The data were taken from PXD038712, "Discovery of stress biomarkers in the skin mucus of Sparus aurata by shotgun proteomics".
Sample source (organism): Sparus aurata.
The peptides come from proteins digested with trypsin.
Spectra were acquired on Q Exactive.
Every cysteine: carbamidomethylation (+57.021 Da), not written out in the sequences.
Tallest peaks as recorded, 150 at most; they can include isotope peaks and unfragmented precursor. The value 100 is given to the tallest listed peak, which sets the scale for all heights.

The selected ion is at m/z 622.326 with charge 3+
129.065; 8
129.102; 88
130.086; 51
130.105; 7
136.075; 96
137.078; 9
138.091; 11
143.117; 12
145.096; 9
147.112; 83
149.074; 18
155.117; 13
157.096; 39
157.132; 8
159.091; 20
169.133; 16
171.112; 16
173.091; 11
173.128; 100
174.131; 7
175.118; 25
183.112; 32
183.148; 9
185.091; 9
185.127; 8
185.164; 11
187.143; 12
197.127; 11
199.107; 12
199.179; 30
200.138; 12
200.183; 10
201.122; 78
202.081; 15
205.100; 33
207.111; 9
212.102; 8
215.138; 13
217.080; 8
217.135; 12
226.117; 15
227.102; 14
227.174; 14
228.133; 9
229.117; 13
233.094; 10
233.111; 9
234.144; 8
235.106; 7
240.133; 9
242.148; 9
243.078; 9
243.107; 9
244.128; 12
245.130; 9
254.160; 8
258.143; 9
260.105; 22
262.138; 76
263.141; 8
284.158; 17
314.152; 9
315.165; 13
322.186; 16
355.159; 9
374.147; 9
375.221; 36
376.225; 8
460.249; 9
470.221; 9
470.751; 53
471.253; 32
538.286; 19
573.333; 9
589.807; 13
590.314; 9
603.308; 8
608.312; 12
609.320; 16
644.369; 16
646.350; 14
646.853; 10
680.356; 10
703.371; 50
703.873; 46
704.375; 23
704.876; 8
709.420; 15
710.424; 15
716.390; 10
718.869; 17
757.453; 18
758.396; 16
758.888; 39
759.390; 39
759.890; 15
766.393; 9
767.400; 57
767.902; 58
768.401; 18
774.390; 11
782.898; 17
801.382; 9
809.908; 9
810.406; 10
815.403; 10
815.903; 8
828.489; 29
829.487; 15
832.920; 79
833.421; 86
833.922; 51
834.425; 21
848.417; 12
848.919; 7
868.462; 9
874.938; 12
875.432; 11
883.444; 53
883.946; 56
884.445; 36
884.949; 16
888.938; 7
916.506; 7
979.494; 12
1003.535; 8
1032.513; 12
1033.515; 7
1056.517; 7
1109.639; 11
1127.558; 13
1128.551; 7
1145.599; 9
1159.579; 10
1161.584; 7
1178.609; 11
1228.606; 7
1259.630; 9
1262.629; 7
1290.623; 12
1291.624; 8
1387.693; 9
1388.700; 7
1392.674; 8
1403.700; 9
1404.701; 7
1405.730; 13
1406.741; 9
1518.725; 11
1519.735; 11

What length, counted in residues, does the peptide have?
Peptide length = 16 residues.

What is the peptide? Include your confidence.
VTMQNLNDRLAAYLDK 0.99

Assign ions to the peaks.
a2: 173.128
Y immonium: 136.075
y1-H2O: 129.102
y14^2 M+1: 833.421
y1: 147.112
y14^2: 832.920
b2: 201.122
y2: 262.138
y13^2 M+1: 767.902
y13^2: 767.400
y15^2 M+1: 883.946
y15^2: 883.444
y14^2 M+2: 833.922
y1-NH3: 130.086
y12^2: 703.371
y12^2 M+1: 703.873
y13-NH3^2 M+1: 759.390
y13-NH3^2: 758.888
y3: 375.221
y15^2 M+2: 884.445
internal TM-CO: 205.100
b2-H2O: 183.112
y12^2 M+2: 704.375
internal MQ: 260.105
y14^2 M+3: 834.425
y4: 538.286
y13^2 M+2: 768.401
y13-H2O^2: 758.396
y15^2 M+3: 884.949
y5: 609.320
y13-NH3^2 M+2: 759.890
y11^2: 646.350
internal LD: 229.117
y12: 1405.730
y10^2: 589.807
y15-NH3^2: 874.938
y2-H2O: 244.128
internal NL-CO: 200.138
y15-NH3^2 M+1: 875.432
y10: 1178.609
y6: 680.356
internal TM: 233.094
y11^2 M+1: 646.853
b3-H2O: 314.152
b7: 801.382
internal MQN: 374.147
internal QN: 243.107
y10^2 M+1: 590.314
Y immonium M+1: 137.078
internal AY-CO: 207.111
y12 M+1: 1406.741
internal NL: 228.133
internal LA: 185.127
y12^2 M+3: 704.876
y2 M+1: 263.141
y3 M+1: 376.225
internal LA-CO: 157.132
a2 M+1: 174.131
y1-H2O M+1: 130.105
internal AY: 235.106
y10-NH3: 1161.584

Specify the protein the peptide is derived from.
Keratin 97 (LOC115578798, A0A671TRP5), residues 70 to 85.

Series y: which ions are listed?
y1, y2, y3, y4, y5, y6, y10, y11, y12, y13, y14 and y15.

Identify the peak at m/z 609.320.
The ion observed at m/z 609.320 is y5. It represents the last 5 residues (AYLDK), charge 1+.